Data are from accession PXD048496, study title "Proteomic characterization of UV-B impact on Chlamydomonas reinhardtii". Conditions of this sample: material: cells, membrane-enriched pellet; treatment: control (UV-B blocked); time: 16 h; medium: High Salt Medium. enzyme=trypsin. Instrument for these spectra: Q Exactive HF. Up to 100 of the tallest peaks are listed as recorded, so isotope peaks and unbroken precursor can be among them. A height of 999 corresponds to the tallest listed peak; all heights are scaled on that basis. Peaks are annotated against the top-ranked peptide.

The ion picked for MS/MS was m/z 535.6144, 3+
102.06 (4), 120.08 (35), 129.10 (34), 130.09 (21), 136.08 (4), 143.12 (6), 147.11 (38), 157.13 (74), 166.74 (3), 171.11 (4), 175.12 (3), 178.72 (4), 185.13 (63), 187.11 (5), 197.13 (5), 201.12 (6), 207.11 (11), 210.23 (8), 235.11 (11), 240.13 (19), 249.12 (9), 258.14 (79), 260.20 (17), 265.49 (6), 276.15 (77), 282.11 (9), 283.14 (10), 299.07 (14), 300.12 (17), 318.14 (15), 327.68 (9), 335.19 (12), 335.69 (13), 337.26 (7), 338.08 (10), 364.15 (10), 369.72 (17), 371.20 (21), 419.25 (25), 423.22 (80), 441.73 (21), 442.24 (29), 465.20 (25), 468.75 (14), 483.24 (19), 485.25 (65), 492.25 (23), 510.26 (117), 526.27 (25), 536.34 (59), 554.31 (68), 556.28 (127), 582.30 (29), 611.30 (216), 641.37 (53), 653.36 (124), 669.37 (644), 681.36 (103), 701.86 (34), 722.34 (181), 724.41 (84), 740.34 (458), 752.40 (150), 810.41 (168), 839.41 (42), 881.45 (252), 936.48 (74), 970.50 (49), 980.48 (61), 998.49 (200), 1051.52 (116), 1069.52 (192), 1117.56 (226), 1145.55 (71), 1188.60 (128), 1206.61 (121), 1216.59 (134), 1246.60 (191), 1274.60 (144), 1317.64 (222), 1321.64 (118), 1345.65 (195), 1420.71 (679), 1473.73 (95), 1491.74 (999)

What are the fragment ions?
102.06 imm. E
120.08 imm. F
129.10 y1-H2O
130.09 y1-NH3
143.12 AV-CO internal
147.11 y1
157.13 a2
171.11 AV internal
185.13 b2
197.13 PV internal
207.11 SF-CO internal
235.11 SF internal
258.14 y2-H2O
276.15 y2
335.19 b6++
364.15 SFE internal
371.20 VDR internal
423.22 y3
442.24 AVDR internal
485.25 VDRN internal
492.25 y4-H2O
510.26 y4
611.30 y5
641.37 a6
669.37 b6
722.34 y6-H2O
740.34 y6
839.41 y7
1188.60 y10-H2O
1206.61 y10
1321.64 y11
1420.71 y12
1473.73 y13-H2O
1491.74 y13

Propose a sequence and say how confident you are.
1) IAVDRNPVETSFEK (99%)

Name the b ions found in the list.
b2 and b6.

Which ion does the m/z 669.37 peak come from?
The signal at m/z 669.37 is annotated b6: the first 6 residues (IAVDRN), charge 1+.